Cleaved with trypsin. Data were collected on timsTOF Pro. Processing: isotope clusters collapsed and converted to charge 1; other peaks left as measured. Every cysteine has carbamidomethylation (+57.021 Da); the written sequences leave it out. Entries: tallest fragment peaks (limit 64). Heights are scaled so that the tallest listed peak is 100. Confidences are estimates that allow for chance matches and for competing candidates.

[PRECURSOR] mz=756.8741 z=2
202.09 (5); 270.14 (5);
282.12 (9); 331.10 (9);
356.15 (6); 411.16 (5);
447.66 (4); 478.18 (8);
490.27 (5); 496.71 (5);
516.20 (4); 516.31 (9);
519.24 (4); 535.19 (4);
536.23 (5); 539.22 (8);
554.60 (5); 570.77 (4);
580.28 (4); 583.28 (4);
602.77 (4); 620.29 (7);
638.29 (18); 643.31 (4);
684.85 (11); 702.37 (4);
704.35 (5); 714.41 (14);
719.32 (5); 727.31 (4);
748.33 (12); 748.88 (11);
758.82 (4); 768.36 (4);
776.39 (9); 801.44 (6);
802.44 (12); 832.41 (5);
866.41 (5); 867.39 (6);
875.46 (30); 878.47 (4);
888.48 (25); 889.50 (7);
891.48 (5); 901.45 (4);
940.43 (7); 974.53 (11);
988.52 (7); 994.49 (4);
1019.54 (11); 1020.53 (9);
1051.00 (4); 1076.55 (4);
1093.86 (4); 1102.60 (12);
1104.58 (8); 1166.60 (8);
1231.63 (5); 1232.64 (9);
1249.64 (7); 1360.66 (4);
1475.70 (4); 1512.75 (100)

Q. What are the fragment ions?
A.
516.31 y4
776.39 y6 +EM
875.46 y7 +V
974.53 y8 +V
1102.60 y9 +Q
1231.63 y10 +E
684.85 y11++ +H
282.12 b3 +SGH
411.16 b4 +E
539.22 b5 +Q
638.29 b6 +V
866.41 b8 +VE
704.35 y12-H2O++
1512.75 precursor

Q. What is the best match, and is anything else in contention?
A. SGHEQVVEMLLDR - high, 99%

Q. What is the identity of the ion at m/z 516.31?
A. At m/z 516.31: y4, corresponding to the last 4 residues (LLDR), charge 1+.

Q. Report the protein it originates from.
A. Ankyrin-3 (Ank3, G5E8K5), residues 294 to 306.

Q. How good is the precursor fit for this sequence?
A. Calculation gives m/z 756.8774, hence an error of -4.3 ppm.

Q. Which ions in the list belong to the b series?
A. b3, b4, b5, b6 and b8.